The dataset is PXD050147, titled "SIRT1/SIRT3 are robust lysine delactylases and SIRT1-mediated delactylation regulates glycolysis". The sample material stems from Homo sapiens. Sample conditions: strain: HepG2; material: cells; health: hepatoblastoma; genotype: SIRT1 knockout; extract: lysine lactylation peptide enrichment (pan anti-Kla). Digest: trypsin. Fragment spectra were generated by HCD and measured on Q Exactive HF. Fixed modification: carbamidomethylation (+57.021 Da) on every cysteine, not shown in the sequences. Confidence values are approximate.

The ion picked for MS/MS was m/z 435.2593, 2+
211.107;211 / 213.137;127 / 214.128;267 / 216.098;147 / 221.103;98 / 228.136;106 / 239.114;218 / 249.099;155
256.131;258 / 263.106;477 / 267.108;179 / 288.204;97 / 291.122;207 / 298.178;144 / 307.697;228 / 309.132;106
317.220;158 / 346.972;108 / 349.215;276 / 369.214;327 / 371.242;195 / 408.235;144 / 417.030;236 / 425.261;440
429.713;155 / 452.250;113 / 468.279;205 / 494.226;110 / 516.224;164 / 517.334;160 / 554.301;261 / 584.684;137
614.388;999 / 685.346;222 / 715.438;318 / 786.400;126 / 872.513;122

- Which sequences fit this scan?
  {"GPTPK(lac)AVK": 0.85}

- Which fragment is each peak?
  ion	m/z
a3	228.136
b3	256.131
y5++	307.697
y3	317.220
y6-H2O++	349.215
PK(lac)A internal	369.214
y4	517.334
y5	614.388
y6	715.438

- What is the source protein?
  TATA-binding protein-associated factor 172 (BTAF1, O14981), residues 988 to 995.